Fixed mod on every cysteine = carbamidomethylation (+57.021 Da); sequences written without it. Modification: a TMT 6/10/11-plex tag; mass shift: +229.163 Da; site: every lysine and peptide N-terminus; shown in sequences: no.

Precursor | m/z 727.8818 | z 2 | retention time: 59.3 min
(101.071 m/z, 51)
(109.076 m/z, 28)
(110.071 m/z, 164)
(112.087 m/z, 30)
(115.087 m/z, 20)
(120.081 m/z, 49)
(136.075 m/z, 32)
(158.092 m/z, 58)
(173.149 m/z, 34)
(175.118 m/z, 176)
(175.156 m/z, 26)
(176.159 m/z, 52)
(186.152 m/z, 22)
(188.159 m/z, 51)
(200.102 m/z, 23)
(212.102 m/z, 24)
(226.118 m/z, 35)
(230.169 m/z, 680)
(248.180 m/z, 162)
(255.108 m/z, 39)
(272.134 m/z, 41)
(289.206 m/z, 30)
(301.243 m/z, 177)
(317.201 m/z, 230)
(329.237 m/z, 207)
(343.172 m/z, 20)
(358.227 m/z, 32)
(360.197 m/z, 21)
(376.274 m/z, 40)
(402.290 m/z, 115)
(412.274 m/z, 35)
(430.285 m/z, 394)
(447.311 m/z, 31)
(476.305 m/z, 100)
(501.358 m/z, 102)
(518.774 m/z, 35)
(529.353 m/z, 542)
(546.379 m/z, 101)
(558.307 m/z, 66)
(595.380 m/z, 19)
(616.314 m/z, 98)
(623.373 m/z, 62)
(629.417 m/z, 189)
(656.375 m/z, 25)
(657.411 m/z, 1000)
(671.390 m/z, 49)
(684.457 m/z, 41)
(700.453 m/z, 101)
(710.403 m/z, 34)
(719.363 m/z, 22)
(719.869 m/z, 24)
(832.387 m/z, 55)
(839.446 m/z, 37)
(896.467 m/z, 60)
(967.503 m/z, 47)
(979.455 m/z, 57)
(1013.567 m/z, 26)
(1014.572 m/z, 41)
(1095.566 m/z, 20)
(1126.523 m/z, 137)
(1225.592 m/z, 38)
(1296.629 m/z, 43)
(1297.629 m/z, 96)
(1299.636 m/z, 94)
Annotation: 175.118 y1 | 360.197 y3 | 616.314 y6 | 832.387 y8 | 979.455 y9 | 1126.523 y10 | 329.237 b1 | 476.305 b2 | 623.373 b3 | 710.403 b4 | 839.446 b5 | 896.467 b6 | 967.503 b7 | 1095.566 b8 | 158.092 y1-NH3 | 272.134 y2-NH3 | 343.172 y3-NH3 | 301.243 a1 | 595.380 a3 | 719.363 precursor-NH3^2 | 101.071 Q immonium | 112.087 R-NH3 immonium | 120.081 F immonium | 230.169 intact tag | 719.869 precursor-NH3^2 iso1
Match: VFFSEGAQANR (prob. 0.99)
Formula: C62[13C]4H100N17[15N]O19
Monoisotopic mass: 1453.7517 Da
Precursor mass error: -1.8 ppm
Intensity explained: 35%
Cleavages seen: 9 of 10
From protein: Methylcrotonoyl-CoA carboxylase subunit alpha, mitochondrial (Mccc1, Q99MR8)
Protein positions: 693-703
Order taken from the database: A9-N10

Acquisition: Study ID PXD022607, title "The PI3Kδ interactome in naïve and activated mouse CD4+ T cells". Sample origin: Mus musculus. Sample conditions: material: CD4+ T cell blasts; extract: streptavidin affinity purification; mixed: p110δ-AviTag vs control pull-down, unstimulated vs TCR-stimulated. Proteins were subjected to digestion with trypsin. MS/MS on Q Exactive Plus, fragmentation by HCD.